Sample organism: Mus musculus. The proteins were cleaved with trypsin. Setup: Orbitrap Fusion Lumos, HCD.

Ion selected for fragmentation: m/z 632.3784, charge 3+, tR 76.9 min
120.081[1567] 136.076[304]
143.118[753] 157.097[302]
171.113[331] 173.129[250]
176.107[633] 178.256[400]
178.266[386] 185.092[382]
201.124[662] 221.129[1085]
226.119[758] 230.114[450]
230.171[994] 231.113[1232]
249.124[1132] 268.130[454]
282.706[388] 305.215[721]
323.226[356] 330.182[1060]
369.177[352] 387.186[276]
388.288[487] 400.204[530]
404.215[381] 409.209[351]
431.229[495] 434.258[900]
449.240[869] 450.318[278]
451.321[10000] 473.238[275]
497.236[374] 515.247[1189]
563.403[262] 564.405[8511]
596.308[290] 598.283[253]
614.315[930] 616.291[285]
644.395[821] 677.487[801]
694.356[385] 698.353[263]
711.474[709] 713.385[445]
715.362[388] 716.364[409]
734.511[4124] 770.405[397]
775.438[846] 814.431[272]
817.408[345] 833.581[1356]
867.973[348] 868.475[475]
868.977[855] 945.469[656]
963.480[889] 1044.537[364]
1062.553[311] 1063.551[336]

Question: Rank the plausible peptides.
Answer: {"FTVTPSTTQVVGILK[TMTpro]": 0.99}

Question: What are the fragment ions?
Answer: Imm-F at 120.081; internal GI-CO at 143.118; internal VG at 157.097; internal GI at 171.113; internal TV-CO at 173.129; internal PS at 185.092; internal TV at 201.124; a2+ at 221.129; internal TQ at 230.114; b2-H2O+ at 231.113; b2+ at 249.124; y2++ at 282.706; cleaved tag at 305.215; b3-H2O+ at 330.182; internal TPST at 387.186; b4-H2O+ at 431.229; b4+ at 449.240; y1+ at 451.321; internal PSTTQ at 515.247; y2+ at 564.405; internal PSTTQV at 614.315; y3+ at 677.487; b7-H2O+ at 716.364; y4+ at 734.511; b8-H2O+ at 817.408; y5+ at 833.581; b9-H2O+ at 945.469; b9+ at 963.480; b10-H2O+ at 1044.537; b10+ at 1062.553; b10+ isotope at 1063.551

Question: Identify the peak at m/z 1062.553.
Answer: The peak at m/z 1062.553 is the ion b10+, which here means the first 10 residues (FTVTPSTTQV), charge 1+.